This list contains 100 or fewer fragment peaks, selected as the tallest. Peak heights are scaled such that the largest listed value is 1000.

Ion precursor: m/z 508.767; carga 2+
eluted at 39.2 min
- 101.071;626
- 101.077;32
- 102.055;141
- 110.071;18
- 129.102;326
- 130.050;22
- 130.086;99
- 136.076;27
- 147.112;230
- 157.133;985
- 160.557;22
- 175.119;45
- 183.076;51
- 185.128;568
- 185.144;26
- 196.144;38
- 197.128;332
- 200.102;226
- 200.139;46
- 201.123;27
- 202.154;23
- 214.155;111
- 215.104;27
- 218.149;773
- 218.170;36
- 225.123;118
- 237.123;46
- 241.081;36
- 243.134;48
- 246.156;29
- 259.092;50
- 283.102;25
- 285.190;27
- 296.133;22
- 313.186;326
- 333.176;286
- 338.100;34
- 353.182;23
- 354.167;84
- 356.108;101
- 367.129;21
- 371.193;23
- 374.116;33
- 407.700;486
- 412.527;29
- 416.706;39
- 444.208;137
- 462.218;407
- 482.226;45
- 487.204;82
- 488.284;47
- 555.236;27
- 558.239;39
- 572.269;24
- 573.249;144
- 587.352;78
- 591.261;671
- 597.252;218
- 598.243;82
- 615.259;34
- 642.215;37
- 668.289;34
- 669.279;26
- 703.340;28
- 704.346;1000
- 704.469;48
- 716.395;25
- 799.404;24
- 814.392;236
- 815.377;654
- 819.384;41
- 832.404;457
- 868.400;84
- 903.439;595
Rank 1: LAQLEEN(deam)AK, secure
Modified residues: deamidation on N7
Theoretical neutral mass: 1015.5186 Da
Share of listed intensity explained: 83%
Cleavages seen: 8 of 8
Protein match: Calcium-binding tyrosine phosphorylation-regulated protein (CABYR, O75952)
Residues: 365-373
Order not shown by the fragments: none
Peak identities: 147.112 -> y1 +K | 218.149 -> y2 +A | 333.176 -> y3 +N(deam) | 462.218 -> y4 +E | 591.261 -> y5 +E | 296.133 -> y5²⁺ | 704.346 -> y6 +L | 832.404 -> y7 +Q | 416.706 -> y7²⁺ | 903.439 -> y8 +A | 185.128 -> b2 +LA | 313.186 -> b3 +Q | 129.102 -> y1-H2O | 130.086 -> y1-NH3 | 200.139 -> y2-H2O | 201.123 -> y2-NH3 | 444.208 -> y4-H2O | 573.249 -> y5-H2O | 814.392 -> y7-H2O | 815.377 -> y7-NH3 | 407.700 -> y7-H2O²⁺ | 157.133 -> a2 | 285.190 -> a3 | 200.102 -> int. AQ | 225.123 -> int. LE-H2O | 241.081 -> int. EE-H2O | 243.134 -> int. LE | 259.092 -> int. EE | 353.182 -> int. QLE-H2O | 356.108 -> int. EEN(deam)-H2O | 371.193 -> int. QLE | 374.116 -> int. EEN(deam) | 487.204 -> int. LEEN(deam) | 101.071 -> Q immonium | 102.055 -> E immonium

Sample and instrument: Organism(s): Homo sapiens. The sample: material: ejaculated spermatozoa. Cleavage enzyme: trypsin. For these spectra the fragmentation method was HCD.